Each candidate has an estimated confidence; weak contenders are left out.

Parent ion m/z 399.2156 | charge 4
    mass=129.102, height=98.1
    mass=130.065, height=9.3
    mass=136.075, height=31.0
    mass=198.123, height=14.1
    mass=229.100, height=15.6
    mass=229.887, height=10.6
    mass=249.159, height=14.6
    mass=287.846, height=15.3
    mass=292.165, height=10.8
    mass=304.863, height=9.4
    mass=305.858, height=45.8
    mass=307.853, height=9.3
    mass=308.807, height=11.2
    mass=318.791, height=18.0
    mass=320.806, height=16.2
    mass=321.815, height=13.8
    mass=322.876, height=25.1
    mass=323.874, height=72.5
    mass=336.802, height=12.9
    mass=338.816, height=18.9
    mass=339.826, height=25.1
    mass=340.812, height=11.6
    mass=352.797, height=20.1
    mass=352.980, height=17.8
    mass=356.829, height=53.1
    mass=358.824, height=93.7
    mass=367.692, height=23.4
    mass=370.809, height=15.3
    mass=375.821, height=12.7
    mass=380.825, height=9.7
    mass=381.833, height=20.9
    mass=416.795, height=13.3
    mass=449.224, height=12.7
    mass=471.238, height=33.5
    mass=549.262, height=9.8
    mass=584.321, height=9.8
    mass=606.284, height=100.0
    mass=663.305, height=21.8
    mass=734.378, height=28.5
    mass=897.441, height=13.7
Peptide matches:
* GGKPMIIYKGGTSRE: 90%
Molecular formula: C69H116N20O21S
Calculated monoisotopic mass: 1592.8345 Da
Mass error: -0.7 ppm
Intensity explained: 26%
Backbone bonds with an ion: 6 of 14
Protein: Gelsolin (GSN, P06396)
Protein's organism: Homo sapiens
Marked peaks: 136.075 -> Imm-Y; 367.692 -> y7^2; 449.224 -> y8^2; 471.238 -> b5; 549.262 -> y5; 584.321 -> b6; 606.284 -> y6; 734.378 -> y7; 897.441 -> y8

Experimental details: This one is from Homo sapiens. Experimental condition: material: tumor tissue; clinical group: clear cell renal cell carcinoma; extract: HLA class II peptides (Tü39 and L243 immunoprecipitation). No digest: the peptides were measured without adding a protease. Fragment spectra were generated by HCD and measured on LTQ Orbitrap.